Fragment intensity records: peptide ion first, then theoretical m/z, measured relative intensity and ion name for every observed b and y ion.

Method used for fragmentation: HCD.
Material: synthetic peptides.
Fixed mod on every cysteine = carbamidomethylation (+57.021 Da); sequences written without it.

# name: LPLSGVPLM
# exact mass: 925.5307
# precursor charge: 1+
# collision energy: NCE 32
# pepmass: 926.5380
#mass/charge	rel_int (%)	label
211.14	99	b2
263.14	14	y2
324.23	14	b3
360.20	95	y3
411.26	14	b4
459.26	7	y4
468.28	52	b5
567.35	100	b6
664.40	5	b7
777.49	6	b8

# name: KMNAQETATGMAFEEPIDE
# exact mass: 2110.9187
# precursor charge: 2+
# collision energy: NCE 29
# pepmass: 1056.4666
#mass/charge	rel_int (%)	label
148.06	2	y1
263.09	13	y2
376.17	6	y3
445.22	2	b4
473.22	100	y4
573.28	4	b5
582.26	2	b11^2
602.27	9	y5
617.78	7	b12^2
691.32	3	b13^2
702.32	8	b6
731.31	3	y6
803.37	7	b7
868.88	3	b16^2
874.41	8	b8
878.38	4	y7
975.46	8	b9
1032.48	6	b10
1163.52	10	b11
1234.56	17	b12
1381.62	6	b13
1510.67	2	b14
1639.71	3	b15

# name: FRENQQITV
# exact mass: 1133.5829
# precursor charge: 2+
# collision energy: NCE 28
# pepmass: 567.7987
#mass/charge	rel_int (%)	label
118.09	8	y1
219.13	86	y2
304.18	5	b2
332.22	4	y3
338.16	20	b5^2
402.19	38	b6^2
458.74	13	b7^2
460.28	2	y4
509.26	41	b8^2
547.26	9	b4
675.32	22	b5
803.38	98	b6
916.46	100	b7
1017.51	11	b8

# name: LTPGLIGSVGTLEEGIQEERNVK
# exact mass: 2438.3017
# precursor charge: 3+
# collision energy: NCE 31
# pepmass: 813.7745
#mass/charge	rel_int (%)	label
147.11	9	y1
215.14	18	b2
246.18	3	y2
482.30	3	b5
516.33	5	y4
536.79	4	y9^2
595.38	2	b6
601.31	4	y10^2
645.37	3	y5
722.38	7	y12^2
772.90	4	y13^2
774.41	8	y6
801.41	28	y14^2
850.94	14	y15^2
894.46	15	y16^2
902.47	12	y7
922.97	100	y17^2
979.51	47	y18^2
1015.55	3	y8
1036.06	7	y19^2
1040.55	5	b20^2
1064.57	20	y20^2
1072.57	14	y9
1113.09	28	y21^2
1201.62	6	y10
1330.66	6	y11